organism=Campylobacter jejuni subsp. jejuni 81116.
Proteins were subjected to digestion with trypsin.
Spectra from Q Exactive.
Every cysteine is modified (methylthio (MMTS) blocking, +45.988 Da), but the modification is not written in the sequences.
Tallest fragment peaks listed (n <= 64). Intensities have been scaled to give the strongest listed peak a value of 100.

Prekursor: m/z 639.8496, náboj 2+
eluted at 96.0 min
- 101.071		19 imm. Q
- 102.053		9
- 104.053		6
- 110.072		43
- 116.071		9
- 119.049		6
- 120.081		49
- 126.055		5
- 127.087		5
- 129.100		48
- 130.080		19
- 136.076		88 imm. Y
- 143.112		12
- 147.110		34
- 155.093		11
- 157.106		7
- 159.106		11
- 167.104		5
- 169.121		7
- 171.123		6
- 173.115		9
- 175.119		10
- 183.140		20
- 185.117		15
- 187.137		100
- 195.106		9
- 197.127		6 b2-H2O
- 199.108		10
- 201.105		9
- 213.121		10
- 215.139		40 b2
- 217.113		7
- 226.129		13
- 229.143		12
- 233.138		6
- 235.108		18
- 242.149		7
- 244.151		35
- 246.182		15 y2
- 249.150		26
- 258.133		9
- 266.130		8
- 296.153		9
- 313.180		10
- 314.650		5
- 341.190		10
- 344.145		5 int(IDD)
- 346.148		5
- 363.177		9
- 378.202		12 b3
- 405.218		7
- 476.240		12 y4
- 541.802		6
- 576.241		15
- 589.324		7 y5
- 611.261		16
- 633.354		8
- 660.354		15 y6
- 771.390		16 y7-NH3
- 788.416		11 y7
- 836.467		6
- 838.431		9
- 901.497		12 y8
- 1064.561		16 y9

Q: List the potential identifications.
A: {"TLYIQAIDDVK": 0.99}

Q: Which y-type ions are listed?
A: y2, y4, y5, y6, y7, y8 and y9.